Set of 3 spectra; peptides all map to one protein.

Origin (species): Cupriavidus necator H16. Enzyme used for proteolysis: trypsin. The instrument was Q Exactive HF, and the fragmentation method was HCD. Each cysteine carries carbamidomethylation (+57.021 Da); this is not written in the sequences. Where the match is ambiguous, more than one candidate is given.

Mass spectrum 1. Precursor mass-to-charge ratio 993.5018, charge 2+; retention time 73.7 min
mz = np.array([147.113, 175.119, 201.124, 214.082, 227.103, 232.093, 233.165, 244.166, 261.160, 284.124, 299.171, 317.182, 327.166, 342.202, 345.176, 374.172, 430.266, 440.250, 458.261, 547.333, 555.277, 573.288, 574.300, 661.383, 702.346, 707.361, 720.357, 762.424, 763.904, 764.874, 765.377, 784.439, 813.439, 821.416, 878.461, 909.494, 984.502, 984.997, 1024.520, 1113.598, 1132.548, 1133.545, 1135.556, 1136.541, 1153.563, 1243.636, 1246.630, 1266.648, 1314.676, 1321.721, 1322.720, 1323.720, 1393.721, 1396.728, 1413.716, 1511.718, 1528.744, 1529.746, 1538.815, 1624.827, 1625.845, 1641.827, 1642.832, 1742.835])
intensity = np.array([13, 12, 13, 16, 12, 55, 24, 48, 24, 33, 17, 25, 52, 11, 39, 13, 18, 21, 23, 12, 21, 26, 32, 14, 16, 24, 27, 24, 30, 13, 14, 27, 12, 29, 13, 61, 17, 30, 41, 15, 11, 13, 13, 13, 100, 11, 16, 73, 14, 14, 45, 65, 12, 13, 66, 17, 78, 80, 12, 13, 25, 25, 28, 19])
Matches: {"SGSLLDFIEDFTNRFPK": 0.99}
Interpreted peaks:
m/z 147.11: y1
m/z 201.12: internal SL
m/z 214.08: b3-H2O
m/z 232.09: b3
m/z 233.17: internal FI-CO
m/z 244.17: y2
m/z 261.16: internal FI
m/z 317.18: a4
m/z 327.17: b4-H2O
m/z 342.20: internal LLD
m/z 345.18: b4
m/z 430.27: a5
m/z 440.25: b5-H2O
m/z 458.26: b5
m/z 547.33: y4
m/z 555.28: b6-H2O
m/z 573.29: b6
m/z 661.38: y5
m/z 702.35: b7-H2O
m/z 707.36: y11++
m/z 720.36: b7
m/z 762.42: y6
m/z 764.87: y12++
m/z 765.38: y12++ iso1
m/z 821.42: y13++
m/z 909.49: y7
m/z 984.50: p-H2O++
m/z 985.00: p-NH3++
m/z 1024.52: y8
m/z 1135.56: y9-H2O
m/z 1136.54: y9-NH3
m/z 1153.56: y9
m/z 1266.65: y10
m/z 1413.72: y11
m/z 1511.72: y12-NH3
m/z 1528.74: y12
m/z 1529.75: y12 iso1
m/z 1641.83: y13
m/z 1642.83: y13 iso1
m/z 1742.84: b15

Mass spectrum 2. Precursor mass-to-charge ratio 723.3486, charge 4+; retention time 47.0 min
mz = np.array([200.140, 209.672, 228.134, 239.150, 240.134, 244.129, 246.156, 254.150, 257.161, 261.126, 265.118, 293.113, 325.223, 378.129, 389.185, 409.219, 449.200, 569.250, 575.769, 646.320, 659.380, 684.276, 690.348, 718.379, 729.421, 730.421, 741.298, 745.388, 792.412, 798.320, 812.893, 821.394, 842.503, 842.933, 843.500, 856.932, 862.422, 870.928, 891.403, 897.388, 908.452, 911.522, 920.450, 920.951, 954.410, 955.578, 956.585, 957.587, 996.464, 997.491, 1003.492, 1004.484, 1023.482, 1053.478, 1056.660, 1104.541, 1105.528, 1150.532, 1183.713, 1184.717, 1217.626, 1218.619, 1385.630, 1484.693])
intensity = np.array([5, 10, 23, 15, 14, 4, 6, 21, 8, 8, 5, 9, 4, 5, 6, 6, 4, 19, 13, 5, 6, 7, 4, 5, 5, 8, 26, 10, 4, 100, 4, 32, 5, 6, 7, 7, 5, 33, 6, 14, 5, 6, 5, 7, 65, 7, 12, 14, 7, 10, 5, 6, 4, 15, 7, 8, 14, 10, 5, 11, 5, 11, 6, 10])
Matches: {"KQPYEVYDKLDFDVPVGVGGDCYAR": 0.99}
Interpreted peaks:
m/z 239.15: b2-H2O
m/z 240.13: b2-NH3
m/z 244.13: internal DK
m/z 246.16: y2
m/z 254.15: internal PVG
m/z 257.16: b2
m/z 265.12: internal YE-CO
m/z 293.11: internal YE
m/z 378.13: internal DFD
m/z 409.22: y3
m/z 449.20: y8++
m/z 569.25: y4
m/z 575.77: y11++
m/z 646.32: b5
m/z 684.28: y5
m/z 690.35: b11++
m/z 741.30: y6
m/z 745.39: b6
m/z 798.32: y7
m/z 821.39: b13++
m/z 862.42: b14-NH3++
m/z 870.93: b14++
m/z 897.39: y8
m/z 908.45: b7
m/z 954.41: y9
m/z 997.49: b17++
m/z 1023.48: b8
m/z 1053.48: y10
m/z 1150.53: y11

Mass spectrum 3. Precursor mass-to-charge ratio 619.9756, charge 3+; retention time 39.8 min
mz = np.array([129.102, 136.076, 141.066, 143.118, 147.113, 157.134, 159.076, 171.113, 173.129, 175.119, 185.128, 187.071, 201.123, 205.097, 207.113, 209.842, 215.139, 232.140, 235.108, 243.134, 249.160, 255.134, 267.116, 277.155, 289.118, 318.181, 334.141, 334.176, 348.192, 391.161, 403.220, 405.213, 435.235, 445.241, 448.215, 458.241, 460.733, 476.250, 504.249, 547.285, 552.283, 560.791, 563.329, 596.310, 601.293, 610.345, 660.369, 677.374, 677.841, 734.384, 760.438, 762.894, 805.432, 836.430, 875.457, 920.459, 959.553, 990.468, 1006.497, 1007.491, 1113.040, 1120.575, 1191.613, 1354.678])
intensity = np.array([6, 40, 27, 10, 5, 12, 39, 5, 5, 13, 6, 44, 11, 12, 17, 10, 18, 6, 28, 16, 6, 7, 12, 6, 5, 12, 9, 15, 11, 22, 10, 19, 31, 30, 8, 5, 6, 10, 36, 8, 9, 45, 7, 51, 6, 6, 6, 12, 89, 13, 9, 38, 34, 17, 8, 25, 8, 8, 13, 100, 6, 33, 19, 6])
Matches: {"GEFGIYAISDGANKPYR": 0.99}
Interpreted peaks:
m/z 136.08: immonium Y
m/z 143.12: internal GI-CO
m/z 157.13: internal AI-CO
m/z 159.08: a2
m/z 171.11: internal GI
m/z 173.13: internal IS-CO
m/z 175.12: y1
m/z 185.13: internal AI
m/z 187.07: b2
m/z 201.12: internal IS
m/z 205.10: internal FG
m/z 207.11: internal YA-CO
m/z 235.11: internal YA
m/z 249.16: internal IY-CO
m/z 277.16: internal IY
m/z 318.18: internal FGI
m/z 334.14: b3
m/z 334.18: internal GIY
m/z 348.19: internal IYA
m/z 391.16: b4
m/z 403.22: y7++
m/z 405.21: internal GIYA
m/z 435.24: y3
m/z 460.73: y8++
m/z 476.25: a5
m/z 504.25: b5
m/z 552.28: y10-NH3++
m/z 560.79: y10++
m/z 563.33: y4
m/z 596.31: y11++
m/z 677.37: y5
m/z 677.84: y12++
m/z 734.38: y13++
m/z 762.89: y14++
m/z 805.43: y7
m/z 836.43: y15++
m/z 920.46: y8
m/z 990.47: y9-NH3
m/z 1007.49: y9
m/z 1120.58: y10
m/z 1191.61: y11
m/z 1354.68: y12

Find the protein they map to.
NADH-quinone oxidoreductase subunit D (nuoD, Q0KCS7).

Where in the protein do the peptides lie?
SGSLLDFIEDFTNRFPK (189-205), KQPYEVYDKLDFDVPVGVGGDCYAR (257-281), GEFGIYAISDGANKPYR (359-375).

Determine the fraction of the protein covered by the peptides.
Coverage: 59 of 417 residues, 14%.